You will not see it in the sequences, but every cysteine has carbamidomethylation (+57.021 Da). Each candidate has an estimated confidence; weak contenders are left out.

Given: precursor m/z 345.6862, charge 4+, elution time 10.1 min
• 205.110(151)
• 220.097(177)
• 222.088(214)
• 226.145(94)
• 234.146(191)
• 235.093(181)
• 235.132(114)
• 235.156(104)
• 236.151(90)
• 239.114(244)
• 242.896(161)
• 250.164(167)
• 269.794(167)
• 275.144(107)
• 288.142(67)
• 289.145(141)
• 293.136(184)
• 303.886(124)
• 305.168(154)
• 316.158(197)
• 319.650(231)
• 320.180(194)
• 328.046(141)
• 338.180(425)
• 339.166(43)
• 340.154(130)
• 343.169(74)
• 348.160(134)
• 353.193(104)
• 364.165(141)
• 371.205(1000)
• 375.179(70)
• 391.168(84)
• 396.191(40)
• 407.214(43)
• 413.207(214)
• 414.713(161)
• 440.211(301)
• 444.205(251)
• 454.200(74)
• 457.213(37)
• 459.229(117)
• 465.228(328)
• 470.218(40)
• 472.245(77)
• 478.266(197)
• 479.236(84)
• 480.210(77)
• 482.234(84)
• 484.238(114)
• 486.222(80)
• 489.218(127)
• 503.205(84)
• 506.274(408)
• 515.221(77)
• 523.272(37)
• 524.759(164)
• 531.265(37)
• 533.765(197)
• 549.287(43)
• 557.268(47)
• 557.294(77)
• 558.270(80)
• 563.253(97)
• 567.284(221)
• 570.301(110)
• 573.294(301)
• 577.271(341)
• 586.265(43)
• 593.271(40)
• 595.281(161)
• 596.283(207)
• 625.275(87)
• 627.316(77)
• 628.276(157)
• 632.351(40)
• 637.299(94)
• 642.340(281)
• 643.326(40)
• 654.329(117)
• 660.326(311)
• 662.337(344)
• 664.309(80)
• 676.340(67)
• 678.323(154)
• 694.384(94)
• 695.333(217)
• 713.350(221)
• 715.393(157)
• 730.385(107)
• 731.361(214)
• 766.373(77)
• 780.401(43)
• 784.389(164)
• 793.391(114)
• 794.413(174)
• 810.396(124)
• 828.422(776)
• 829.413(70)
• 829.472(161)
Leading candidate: TIVTHPASTTHSK
Match probability: 0.99
Modifications: none
Calculated mass: 1378.7205 Da
Share of listed intensity explained: 28%
Cleavages seen: 8 of 12
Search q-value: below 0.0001
Neutral mass: 1378.716 Da
Order not shown by the fragments: T1-V3, T4-H5, S12-K13
Assigned peaks:
* 234.15 = y2
* 338.18 = int. VTH
* 353.19 = y3-H2O
* 371.21 = y3
* 414.71 = y8++
* 472.25 = y4
* 524.76 = y10-H2O++
* 533.77 = y10++
* 573.29 = y5
* 595.28 = int. PASTTH
* 660.33 = y6
* 713.35 = y7-H2O
* 731.36 = y7
* 810.40 = y8-H2O
* 828.42 = y8

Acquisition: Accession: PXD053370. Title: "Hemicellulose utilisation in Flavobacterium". The sample is from Flavobacterium sp. F52. Cultures harvested at mid-late growth, lysed by boiling in LDS buffer, single SDS-PAGE gel band excised, reduced/alkylated, trypsin digested; nanoLC-ESI-MS/MS on Orbitrap Fusion, 60 min gradient, 25 cm column; MaxQuant LFQ. The sample was digested using trypsin. Instrument: Orbitrap Fusion.